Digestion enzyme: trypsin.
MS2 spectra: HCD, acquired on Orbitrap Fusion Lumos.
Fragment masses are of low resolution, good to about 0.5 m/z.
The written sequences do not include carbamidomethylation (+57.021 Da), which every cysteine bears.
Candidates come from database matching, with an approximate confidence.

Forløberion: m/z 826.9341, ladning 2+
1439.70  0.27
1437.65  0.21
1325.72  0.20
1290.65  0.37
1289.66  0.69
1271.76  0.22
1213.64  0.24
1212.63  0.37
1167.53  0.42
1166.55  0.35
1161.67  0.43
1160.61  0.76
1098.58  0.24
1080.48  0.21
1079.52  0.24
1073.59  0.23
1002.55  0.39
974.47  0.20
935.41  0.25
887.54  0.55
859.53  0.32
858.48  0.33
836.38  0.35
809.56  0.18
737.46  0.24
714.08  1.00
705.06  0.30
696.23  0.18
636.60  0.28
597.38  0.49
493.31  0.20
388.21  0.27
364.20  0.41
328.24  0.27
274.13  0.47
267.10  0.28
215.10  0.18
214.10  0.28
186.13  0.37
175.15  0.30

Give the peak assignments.
175.15 y1; 388.21 y3; 887.54 y8; 1002.55 y9; 1073.59 y10; 1160.61 y11; 1289.66 y12; 714.08 y13^2+; 364.20 b3; 493.31 b4; 705.06 y13-H2O^2+; 1161.67 y11 13C; 1290.65 y12 13C

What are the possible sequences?
LLHESADGTLLDVNR, 99%

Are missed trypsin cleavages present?
None present.

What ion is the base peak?
For m/z 714.08, the assignment is y13^2+: the last 13 residues (HESADGTLLDVNR), charge 2+.

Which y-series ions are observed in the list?
y1, y3, y8, y9, y10, y11, y12 and y13.

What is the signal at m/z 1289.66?
The signal at m/z 1289.66 corresponds to y12, namely the last 12 residues (ESADGTLLDVNR), charge 1+.